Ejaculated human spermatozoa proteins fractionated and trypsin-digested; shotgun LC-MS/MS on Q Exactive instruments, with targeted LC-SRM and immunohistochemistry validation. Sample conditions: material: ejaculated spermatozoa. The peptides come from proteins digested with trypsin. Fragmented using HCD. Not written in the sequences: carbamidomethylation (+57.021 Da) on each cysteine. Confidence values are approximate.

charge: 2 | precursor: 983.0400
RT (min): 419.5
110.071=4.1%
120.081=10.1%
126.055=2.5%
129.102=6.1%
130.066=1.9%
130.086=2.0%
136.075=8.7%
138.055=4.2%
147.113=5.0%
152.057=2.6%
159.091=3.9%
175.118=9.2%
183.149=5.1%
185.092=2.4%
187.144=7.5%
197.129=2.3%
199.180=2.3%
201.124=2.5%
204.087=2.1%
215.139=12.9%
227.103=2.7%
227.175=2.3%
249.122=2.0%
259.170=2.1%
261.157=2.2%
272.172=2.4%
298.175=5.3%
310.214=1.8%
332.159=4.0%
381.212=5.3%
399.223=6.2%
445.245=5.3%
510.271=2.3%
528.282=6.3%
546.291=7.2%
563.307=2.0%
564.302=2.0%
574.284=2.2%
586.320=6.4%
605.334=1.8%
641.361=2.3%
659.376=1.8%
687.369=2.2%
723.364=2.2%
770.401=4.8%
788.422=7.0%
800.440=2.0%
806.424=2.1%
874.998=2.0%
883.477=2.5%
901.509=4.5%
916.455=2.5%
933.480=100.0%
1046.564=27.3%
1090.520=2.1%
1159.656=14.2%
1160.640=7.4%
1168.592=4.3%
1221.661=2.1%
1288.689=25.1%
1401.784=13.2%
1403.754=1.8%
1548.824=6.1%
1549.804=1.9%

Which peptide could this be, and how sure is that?
TLTTFIELLPLCSSTLR (confident)

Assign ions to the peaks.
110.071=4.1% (?)
120.081=10.1% (immonium F)
126.055=2.5% (?)
129.102=6.1% (?)
130.066=1.9% (?)
130.086=2.0% (?)
136.075=8.7% (?)
138.055=4.2% (?)
147.113=5.0% (?)
152.057=2.6% (?)
159.091=3.9% (?)
175.118=9.2% (y1)
183.149=5.1% (?)
185.092=2.4% (?)
187.144=7.5% (a2)
197.129=2.3% (b2-H2O)
199.180=2.3% (int(LL-CO))
201.124=2.5% (?)
204.087=2.1% (?)
215.139=12.9% (b2)
227.103=2.7% (?)
227.175=2.3% (int(LL))
249.122=2.0% (int(TF))
259.170=2.1% (?)
261.157=2.2% (int(FI))
272.172=2.4% (?)
298.175=5.3% (b3-H2O)
310.214=1.8% (?)
332.159=4.0% (?)
381.212=5.3% (?)
399.223=6.2% (b4-H2O)
445.245=5.3% (?)
510.271=2.3% (?)
528.282=6.3% (?)
546.291=7.2% (b5-H2O)
563.307=2.0% (y5)
564.302=2.0% (b5)
574.284=2.2% (?)
586.320=6.4% (?)
605.334=1.8% (?)
641.361=2.3% (?)
659.376=1.8% (b6-H2O)
687.369=2.2% (?)
723.364=2.2% (?)
770.401=4.8% (?)
788.422=7.0% (b7-H2O)
800.440=2.0% (?)
806.424=2.1% (b7)
874.998=2.0% (?)
883.477=2.5% (?)
901.509=4.5% (b8-H2O)
916.455=2.5% (y8-NH3)
933.480=100.0% (y8)
1046.564=27.3% (y9)
1090.520=2.1% (?)
1159.656=14.2% (y10)
1160.640=7.4% (?)
1168.592=4.3% (?)
1221.661=2.1% (?)
1288.689=25.1% (y11)
1401.784=13.2% (y12)
1403.754=1.8% (?)
1548.824=6.1% (y13)
1549.804=1.9% (?)

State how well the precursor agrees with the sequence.
The calculated value is m/z 983.0399, and the resulting error is +0.1 ppm.